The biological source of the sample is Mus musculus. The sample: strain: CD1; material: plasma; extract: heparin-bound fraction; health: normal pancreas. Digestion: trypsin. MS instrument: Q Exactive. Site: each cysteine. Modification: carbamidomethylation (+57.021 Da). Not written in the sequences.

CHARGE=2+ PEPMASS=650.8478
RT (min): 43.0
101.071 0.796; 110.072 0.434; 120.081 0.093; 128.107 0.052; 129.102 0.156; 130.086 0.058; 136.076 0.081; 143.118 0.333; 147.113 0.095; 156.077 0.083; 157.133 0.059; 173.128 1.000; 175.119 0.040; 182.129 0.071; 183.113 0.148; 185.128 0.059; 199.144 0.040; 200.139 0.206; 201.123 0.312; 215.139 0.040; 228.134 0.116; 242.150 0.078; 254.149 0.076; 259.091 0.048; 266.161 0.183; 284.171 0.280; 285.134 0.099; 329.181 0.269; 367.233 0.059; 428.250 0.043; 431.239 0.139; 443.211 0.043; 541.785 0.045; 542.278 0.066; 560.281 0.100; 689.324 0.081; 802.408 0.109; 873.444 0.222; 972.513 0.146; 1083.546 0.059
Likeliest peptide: SLQVALEEFHK
Est. probability: 99%
Also possible: none in contention
Monoisotopic mass: 1299.6823 Da
Order not fixed by the main ion series: S1-L2
Assignments: 101.071 is imm. Q, 110.072 is imm. H, 120.081 is imm. F, 129.102 is y1-H2O, 130.086 is y1-NH3, 147.113 is y1, 157.133 is int(AL-CO), 173.128 is a2, 183.113 is b2-H2O, 185.128 is int(AL), 200.139 is int(QV-CO), 201.123 is b2, 228.134 is int(QV), 242.150 is int(LQ), 259.091 is int(EE), 266.161 is y2-H2O, 284.171 is y2, 285.134 is int(FH), 329.181 is b3, 428.250 is b4, 431.239 is y3, 443.211 is int(ALEE), 541.785 is y9-H2O²⁺, 560.281 is y4, 689.324 is y5, 802.408 is y6, 873.444 is y7, 972.513 is y8, 1083.546 is y9-NH3